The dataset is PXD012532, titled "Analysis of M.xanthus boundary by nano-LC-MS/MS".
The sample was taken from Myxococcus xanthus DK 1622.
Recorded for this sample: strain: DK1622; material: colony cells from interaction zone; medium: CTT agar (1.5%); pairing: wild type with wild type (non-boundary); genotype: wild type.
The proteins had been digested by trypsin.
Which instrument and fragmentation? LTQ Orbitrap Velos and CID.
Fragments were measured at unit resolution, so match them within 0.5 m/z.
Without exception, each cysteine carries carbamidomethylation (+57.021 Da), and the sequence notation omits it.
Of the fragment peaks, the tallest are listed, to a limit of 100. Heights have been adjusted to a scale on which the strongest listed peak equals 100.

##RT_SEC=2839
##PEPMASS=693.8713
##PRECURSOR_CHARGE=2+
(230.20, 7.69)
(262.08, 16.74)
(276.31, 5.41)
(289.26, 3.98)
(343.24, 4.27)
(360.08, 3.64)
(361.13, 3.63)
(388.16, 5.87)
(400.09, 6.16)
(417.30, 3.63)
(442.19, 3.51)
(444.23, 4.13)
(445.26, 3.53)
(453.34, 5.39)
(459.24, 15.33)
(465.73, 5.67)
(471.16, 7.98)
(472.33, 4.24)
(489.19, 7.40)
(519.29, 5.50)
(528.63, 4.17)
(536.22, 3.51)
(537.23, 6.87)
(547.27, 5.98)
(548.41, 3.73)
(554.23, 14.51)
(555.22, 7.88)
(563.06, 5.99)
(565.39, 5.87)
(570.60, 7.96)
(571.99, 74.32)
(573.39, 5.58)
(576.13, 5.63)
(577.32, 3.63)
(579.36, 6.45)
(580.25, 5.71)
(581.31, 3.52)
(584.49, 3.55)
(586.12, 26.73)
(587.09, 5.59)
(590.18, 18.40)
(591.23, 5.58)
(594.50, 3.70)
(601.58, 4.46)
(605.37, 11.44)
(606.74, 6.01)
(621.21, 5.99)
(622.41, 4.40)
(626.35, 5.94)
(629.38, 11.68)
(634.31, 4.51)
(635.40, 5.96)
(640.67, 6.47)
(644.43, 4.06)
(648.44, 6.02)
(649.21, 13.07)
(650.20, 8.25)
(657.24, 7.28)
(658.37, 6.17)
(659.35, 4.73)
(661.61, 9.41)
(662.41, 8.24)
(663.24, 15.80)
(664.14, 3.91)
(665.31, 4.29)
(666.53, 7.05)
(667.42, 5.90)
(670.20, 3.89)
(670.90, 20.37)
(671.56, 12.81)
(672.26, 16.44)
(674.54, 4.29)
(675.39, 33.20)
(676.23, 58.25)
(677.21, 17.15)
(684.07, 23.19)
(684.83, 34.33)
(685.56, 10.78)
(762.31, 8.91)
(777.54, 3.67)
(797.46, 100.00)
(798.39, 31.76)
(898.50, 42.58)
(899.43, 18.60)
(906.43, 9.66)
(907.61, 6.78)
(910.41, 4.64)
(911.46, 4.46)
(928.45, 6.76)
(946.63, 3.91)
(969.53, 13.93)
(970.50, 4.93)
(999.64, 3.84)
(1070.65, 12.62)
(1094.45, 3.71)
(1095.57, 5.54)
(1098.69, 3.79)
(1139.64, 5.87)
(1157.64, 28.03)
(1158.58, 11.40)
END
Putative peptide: TQSTATPAGLAVNR, probability 99%
PTMs: none
Chemical formula: C57H99N19O21
Calculated mass: 1385.7263 Da
Share of listed intensity explained: 38%
Cleavages seen: 9 of 13
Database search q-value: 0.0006
From protein: Lipoprotein (MXAN_7199, Q1CWB1)
Precursor neutral mass: 1385.728 Da
Cleavage: one end was not made by the enzyme
Residues whose order the peaks leave open: T1-Q2, P7-A8, G9-L10, N13-R14
Fragment matches: b2 = 230.20 | y3 = 388.16 | b4-H2O = 400.09 | y4-NH3 = 442.19 | y4 = 459.24 | b5-H2O = 471.16 | b5 = 489.19 | b6 = 590.18 | b6 iso1 = 591.23 | y6 = 629.38 | p-H2O(2+) = 684.83 | y8 = 797.46 | y8 iso1 = 798.39 | y9 = 898.50 | y9 iso1 = 899.43 | b10-H2O = 910.41 | b10 = 928.45 | y10 = 969.53 | y10 iso1 = 970.50 | b11 = 999.64 | y11 = 1070.65 | b12 = 1098.69 | y12-H2O = 1139.64 | y12 = 1157.64 | y12 iso1 = 1158.58